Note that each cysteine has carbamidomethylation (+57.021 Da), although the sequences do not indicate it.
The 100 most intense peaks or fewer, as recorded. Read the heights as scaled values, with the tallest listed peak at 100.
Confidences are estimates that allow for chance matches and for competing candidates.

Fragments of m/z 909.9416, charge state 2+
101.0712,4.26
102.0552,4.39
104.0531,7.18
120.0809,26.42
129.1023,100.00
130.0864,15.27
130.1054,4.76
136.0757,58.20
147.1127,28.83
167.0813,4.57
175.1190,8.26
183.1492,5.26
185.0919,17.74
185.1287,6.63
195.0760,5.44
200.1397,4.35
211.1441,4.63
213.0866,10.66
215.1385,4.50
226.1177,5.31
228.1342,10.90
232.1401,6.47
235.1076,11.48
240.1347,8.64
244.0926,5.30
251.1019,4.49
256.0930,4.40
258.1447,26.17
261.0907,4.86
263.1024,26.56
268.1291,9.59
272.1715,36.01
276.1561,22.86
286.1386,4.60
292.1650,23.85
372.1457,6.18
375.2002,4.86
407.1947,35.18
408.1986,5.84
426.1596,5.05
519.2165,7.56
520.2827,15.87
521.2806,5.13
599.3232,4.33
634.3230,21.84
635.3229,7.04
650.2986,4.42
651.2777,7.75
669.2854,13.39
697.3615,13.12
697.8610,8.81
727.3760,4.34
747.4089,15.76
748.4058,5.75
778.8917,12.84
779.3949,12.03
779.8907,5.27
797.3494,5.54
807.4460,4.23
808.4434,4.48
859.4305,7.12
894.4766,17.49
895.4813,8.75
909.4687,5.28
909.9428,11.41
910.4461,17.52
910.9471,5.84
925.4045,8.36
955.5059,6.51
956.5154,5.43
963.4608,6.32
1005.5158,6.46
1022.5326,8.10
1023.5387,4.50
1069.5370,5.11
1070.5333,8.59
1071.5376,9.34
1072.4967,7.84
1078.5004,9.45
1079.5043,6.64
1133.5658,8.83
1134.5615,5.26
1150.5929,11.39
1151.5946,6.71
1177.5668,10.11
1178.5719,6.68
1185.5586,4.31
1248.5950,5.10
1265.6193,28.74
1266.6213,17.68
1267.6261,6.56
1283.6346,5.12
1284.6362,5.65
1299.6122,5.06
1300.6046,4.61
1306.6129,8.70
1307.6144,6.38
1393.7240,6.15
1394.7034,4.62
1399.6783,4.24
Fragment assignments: imm. Q 101.0712, imm. E 102.0552, imm. M 104.0531, imm. F 120.0809, y(1)-H2O 129.1023, y(1)-NH3 130.0864, y(1)-H2O M+1 130.1054, imm. Y 136.0757, y(1) 147.1127, int(LN-CO) 200.1397, int(LN) 228.1342, a(2) 235.1076, int(DQ) 244.0926, y(2)-H2O 258.1447, int(ME) 261.0907, b(2) 263.1024, y(2) 276.1561, int(YK) 292.1650, int(FLN) 375.2002, y(3) 407.1947, y(3) M+1 408.1986, b(3) 426.1596, int(DQQF) 519.2165, y(4) 520.2827, y(5) 634.3230, y(5) M+1 635.3229, b(10)^2+ 650.2986, b(5)-H2O 651.2777, b(5) 669.2854, y(11)^2+ 697.3615, y(11)^2+ M+1 697.8610, y(6) 747.4089, y(6) M+1 748.4058, y(12)^2+ 778.8917, y(12)^2+ M+1 779.3949, y(12)^2+ M+2 779.8907, b(6) 797.3494, y(7) 894.4766, y(7) M+1 895.4813, prec^2+ 909.9428, prec^2+ M+1 910.4461, prec^2+ M+2 910.9471, b(7) 925.4045, y(8)-NH3 1005.5158, y(8) 1022.5326, y(8) M+1 1023.5387, y(9)-NH3 1133.5658, y(9)-NH3 M+1 1134.5615, y(9) 1150.5929, y(9) M+1 1151.5946, b(9) 1185.5586, y(10)-NH3 1248.5950, y(10) 1265.6193, y(10) M+1 1266.6213, y(10) M+2 1267.6261, b(10) 1299.6122, b(10) M+1 1300.6046, y(11) 1393.7240
Candidate sequences:
1. FDYKDQQFLNLMEK [very strong, 99%]
PTMs: none | Precursor error: +1.6 ppm | Explained intensity: 72% | Residues the ladder does not order: F1-D2

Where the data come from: Species of origin: Homo sapiens. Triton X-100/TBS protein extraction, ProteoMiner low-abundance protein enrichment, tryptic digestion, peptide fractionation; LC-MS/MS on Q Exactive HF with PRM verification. Recorded for this sample: material: liver tissue; method: LC-MS/MS, Q Exactive HF. Proteolysis: trypsin. Method used for fragmentation: HCD.